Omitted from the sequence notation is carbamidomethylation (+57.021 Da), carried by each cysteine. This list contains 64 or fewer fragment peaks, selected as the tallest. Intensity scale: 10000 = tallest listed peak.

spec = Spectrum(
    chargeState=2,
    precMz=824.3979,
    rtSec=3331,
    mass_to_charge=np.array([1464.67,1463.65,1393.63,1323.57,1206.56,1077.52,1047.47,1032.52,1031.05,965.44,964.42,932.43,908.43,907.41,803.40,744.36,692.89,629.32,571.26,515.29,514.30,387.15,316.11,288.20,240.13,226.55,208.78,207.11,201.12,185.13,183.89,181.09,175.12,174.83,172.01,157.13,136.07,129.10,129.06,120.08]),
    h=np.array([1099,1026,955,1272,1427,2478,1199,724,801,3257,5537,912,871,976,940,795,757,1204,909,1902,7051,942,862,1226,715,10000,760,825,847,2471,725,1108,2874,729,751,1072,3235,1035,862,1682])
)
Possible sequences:
- IAAGEELGYDDPEIR [very strong, 99%]
Elemental formula: C71H110N18O27
Monoisotopic mass: 1646.7788 Da
Precursor mass error: +1.5 ppm
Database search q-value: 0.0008
Measured neutral mass: 1646.781 Da
Ions assigned:
129.06	AG internal
136.07	imm Y
157.13	a2
175.12	y1
185.13	b2
288.20	y2
316.11	GEE internal
514.30	y4
629.32	y5
744.36	y6
907.41	y7
964.42	y8
1077.52	y9
1206.56	y10
1463.65	y13

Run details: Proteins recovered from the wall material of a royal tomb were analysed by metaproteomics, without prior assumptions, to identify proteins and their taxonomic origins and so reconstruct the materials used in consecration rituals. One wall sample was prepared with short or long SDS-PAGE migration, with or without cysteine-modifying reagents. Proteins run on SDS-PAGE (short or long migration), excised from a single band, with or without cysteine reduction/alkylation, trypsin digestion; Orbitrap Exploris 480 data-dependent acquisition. Proteins were subjected to digestion with trypsin. The instrument in this experiment was Orbitrap Exploris 480.